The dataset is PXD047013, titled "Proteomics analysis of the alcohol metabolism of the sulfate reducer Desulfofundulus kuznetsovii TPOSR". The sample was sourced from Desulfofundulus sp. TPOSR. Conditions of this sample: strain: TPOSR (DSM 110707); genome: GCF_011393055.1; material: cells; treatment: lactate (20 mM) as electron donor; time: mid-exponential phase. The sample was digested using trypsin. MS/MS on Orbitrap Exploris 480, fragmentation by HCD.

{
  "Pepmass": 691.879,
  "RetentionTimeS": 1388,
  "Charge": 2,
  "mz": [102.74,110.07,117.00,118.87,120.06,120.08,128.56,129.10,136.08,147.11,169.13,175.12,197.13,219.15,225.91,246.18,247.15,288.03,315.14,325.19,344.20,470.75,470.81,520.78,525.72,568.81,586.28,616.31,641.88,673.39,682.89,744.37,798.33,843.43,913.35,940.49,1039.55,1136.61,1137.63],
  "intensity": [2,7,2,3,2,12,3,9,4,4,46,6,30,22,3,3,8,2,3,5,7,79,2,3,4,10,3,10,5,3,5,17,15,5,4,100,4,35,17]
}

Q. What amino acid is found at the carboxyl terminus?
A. R = arginine.

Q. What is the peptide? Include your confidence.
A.
* FVPVPVQGESAPR - firm, 99%

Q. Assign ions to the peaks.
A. 120.08 -> imm(F), 169.13 -> int. VP-CO, 175.12 -> y1, 197.13 -> int. VP, 219.15 -> a2, 247.15 -> b2, 344.20 -> b3, 470.75 -> y9++, 568.81 -> y11++, 616.31 -> y6, 744.37 -> y7, 843.43 -> y8, 940.49 -> y9, 1039.55 -> y10, 1136.61 -> y11